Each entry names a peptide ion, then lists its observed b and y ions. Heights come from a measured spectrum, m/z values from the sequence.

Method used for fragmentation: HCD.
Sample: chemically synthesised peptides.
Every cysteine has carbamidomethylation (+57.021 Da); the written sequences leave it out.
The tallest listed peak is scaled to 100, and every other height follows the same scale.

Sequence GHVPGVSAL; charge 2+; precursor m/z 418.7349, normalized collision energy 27
132.102 79 [y1]
195.088 28 [b2]
203.139 39 [y2]
290.171 7 [y3]
294.156 100 [b3]
317.669 6 [b7^2]
353.188 6 [b8^2]
448.230 21 [b5]
543.314 3 [y6]
547.299 34 [b6]
634.331 33 [b7]
705.368 35 [b8]

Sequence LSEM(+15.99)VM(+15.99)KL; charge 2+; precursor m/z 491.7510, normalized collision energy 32
132.102 9 [y1]
201.123 40 [b2]
260.197 52 [y2]
327.172 2 [y5^2]
391.693 3 [y6^2]
407.232 46 [y3]
426.204 4 [b7^2]
477.201 8 [b4]
506.301 31 [y4]
576.270 7 [b5]
653.336 35 [y5]
723.305 4 [b6]
782.379 39 [y6]
851.400 15 [b7]
869.411 100 [y7]

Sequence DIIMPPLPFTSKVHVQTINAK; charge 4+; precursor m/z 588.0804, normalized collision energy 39
147.113 56 [y1]
218.150 15 [y2]
229.118 100 [b2]
332.193 22 [y3]
342.202 38 [b3]
445.277 7 [y4]
455.759 11 [y8^2]
505.293 5 [y9^2]
523.963 20 [y14^3]
546.325 17 [y5]
612.857 5 [y11^2]
626.360 42 [y17^3]
663.380 16 [y12^2]
674.383 17 [y6]
711.391 8 [b19^3]
736.915 13 [y13^2]
773.452 22 [y7]
785.441 55 [y14^2]
841.983 5 [y15^2]
890.509 10 [y16^2]
910.510 15 [y8]
939.036 6 [y17^2]
1009.579 10 [y9]
1024.554 6 [b9]

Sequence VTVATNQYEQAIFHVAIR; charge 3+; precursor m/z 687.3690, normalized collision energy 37
175.119 30 [y1]
201.123 67 [b2]
288.203 12 [y2]
298.187 9 [y5^2]
300.192 8 [b3]
359.240 47 [y3]
371.229 3 [b4]
371.722 6 [y6^2]
428.264 2 [y7^2]
458.309 33 [y4]
463.782 8 [y8^2]
527.811 6 [y9^2]
592.333 3 [y10^2]
595.367 61 [y5]
673.864 12 [y11^2]
737.894 2 [y12^2]
742.436 100 [y6]
794.915 10 [y13^2]
845.439 3 [y14^2]
855.520 59 [y7]
880.958 3 [y15^2]
926.557 78 [y8]
1054.616 59 [y9]
1183.658 76 [y10]
1346.722 50 [y11]
1474.780 6 [y12]

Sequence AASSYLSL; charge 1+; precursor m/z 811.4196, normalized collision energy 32
143.081 7 [b2]
219.134 19 [y2]
230.114 14 [b3]
317.146 21 [b4]
332.218 14 [y3]
480.209 100 [b5]
495.281 15 [y4]
582.313 6 [y5]
593.293 79 [b6]
669.345 8 [y6]
680.325 32 [b7]

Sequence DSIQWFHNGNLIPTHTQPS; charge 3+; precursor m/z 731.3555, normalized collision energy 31
106.050 3 [y1]
203.066 12 [b2]
203.103 85 [y2]
285.138 4 [y5^2]
316.150 12 [b3]
331.161 5 [y3]
384.188 12 [y7^2]
432.209 2 [y4]
440.730 2 [y8^2]
444.209 11 [b4]
543.244 3 [b9^2]
569.268 13 [y5]
600.265 16 [b10^2]
630.288 6 [b5]
656.807 19 [b11^2]
670.315 3 [y6]
708.355 4 [y13^2]
767.368 100 [y7]
777.357 2 [b6]
781.889 3 [y14^2]
874.929 3 [y15^2]
880.452 12 [y8]
914.416 4 [b7]
931.453 2 [b16^2]
938.958 2 [y16^2]
993.536 2 [y9]
995.482 3 [b17^2]
1028.458 2 [b8]
1085.480 3 [b9]
1164.601 1 [y11]
1199.523 28 [b10]
1278.644 1 [y12]
1312.607 25 [b11]
1425.691 6 [b12]

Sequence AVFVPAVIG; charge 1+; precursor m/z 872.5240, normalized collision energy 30
171.113 18 [b2]
189.123 2 [y2]
288.192 7 [y3]
318.181 100 [b3]
417.250 13 [b4]
456.282 51 [y5]
514.302 8 [b5]
555.350 3 [y6]
585.340 22 [b6]
684.408 7 [b7]

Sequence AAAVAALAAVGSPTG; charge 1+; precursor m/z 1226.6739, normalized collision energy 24
274.140 3 [y3]
384.224 3 [b5]
455.261 9 [b6]
517.262 2 [y6]
568.345 30 [b7]
588.299 7 [y7]
639.382 54 [b8]
659.336 6 [y8]
710.420 100 [b9]
772.420 3 [y9]
809.488 79 [b10]
843.457 2 [y10]
866.509 29 [b11]
914.494 1 [y11]
953.541 34 [b12]
1151.642 2 [b14]

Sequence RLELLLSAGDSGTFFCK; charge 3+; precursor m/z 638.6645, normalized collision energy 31
147.113 8 [y1]
307.143 29 [y2]
313.205 3 [b5^2]
369.747 3 [b6^2]
399.235 7 [b3]
413.263 8 [b7^2]
454.212 23 [y3]
512.319 35 [b4]
601.280 18 [y4]
625.403 100 [b5]
702.328 10 [y5]
738.487 57 [b6]
759.349 28 [y6]
825.519 30 [b7]
846.381 29 [y7]
896.556 10 [b8]
953.578 6 [b9]
961.408 14 [y8]
1018.430 44 [y9]
1068.605 8 [b10]
1089.467 9 [y10]
1176.499 12 [y11]
1289.583 2 [y12]

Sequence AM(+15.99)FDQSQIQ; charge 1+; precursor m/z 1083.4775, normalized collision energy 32
147.076 14 [y1]
219.080 100 [b2]
260.160 21 [y2]
366.148 30 [b3]
481.175 54 [b4]
609.234 51 [b5]
696.266 35 [b6]
824.324 33 [b7]
937.408 16 [b8]

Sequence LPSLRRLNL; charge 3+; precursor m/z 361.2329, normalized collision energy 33
132.102 5 [y1]
246.145 2 [y2]
336.219 2 [y5^2]
362.235 3 [b6^2]
392.761 3 [y6^2]
436.277 31 [y7^2]
475.798 10 [b8^2]
484.804 100 [y8^2]
515.330 4 [y4]

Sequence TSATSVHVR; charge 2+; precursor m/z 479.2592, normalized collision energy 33
175.119 61 [y1]
189.087 40 [b2]
255.661 7 [y4^2]
260.124 9 [b3]
274.187 18 [y2]
349.701 29 [y6^2]
385.219 18 [y7^2]
411.246 45 [y3]
428.735 13 [y8^2]
510.315 35 [y4]
597.347 85 [y5]
698.394 100 [y6]
769.432 91 [y7]
856.464 23 [y8]